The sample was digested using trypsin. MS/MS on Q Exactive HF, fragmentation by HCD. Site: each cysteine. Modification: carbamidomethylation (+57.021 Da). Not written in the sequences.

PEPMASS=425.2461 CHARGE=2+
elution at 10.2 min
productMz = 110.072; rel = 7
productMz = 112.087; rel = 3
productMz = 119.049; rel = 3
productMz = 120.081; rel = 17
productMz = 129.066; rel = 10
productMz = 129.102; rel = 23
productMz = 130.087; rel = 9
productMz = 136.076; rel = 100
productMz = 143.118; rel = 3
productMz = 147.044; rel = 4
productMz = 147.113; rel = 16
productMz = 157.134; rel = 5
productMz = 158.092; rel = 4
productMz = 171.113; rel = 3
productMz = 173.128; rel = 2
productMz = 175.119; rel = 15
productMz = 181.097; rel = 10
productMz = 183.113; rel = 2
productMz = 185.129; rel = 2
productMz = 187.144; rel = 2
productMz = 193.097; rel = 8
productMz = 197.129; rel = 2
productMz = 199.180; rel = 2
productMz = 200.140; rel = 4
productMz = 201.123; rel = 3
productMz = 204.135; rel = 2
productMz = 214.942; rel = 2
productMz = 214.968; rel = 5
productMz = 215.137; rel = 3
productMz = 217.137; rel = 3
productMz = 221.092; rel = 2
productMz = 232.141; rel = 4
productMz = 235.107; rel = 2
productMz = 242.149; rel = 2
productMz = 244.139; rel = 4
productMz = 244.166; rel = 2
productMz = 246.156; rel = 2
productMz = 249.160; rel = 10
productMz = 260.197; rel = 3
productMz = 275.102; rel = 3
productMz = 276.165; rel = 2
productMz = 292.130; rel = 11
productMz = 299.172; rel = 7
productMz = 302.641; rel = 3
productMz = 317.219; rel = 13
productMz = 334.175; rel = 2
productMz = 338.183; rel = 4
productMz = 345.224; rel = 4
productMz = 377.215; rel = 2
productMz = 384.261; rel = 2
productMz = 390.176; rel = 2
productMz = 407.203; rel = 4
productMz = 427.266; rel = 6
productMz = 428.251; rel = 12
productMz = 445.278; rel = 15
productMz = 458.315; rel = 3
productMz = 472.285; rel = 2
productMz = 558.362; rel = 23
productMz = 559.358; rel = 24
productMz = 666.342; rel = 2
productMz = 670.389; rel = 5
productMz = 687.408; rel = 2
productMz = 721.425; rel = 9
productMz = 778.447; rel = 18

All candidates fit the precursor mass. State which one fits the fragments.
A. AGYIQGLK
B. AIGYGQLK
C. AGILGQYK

AGYIQGLK, labeled A.

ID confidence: secure, 99%
Labelled peaks: 136.076 = immonium Y, 558.362 = y(5), 129.102 = y(1)-H2O, 778.447 = y(7), 147.113 = y(1), 445.278 = y(4), 317.219 = y(3), 428.251 = y(4)-NH3, 292.130 = b(3), 129.066 = b(2), 721.425 = y(6), 130.087 = y(1)-NH3, 193.097 = internal GY-CO, 299.172 = internal IQG, 427.266 = y(4)-H2O, 143.118 = internal GL-CO, 171.113 = internal GL, 260.197 = y(2), 242.149 = internal IQ, 334.175 = internal GYI, 221.092 = internal GY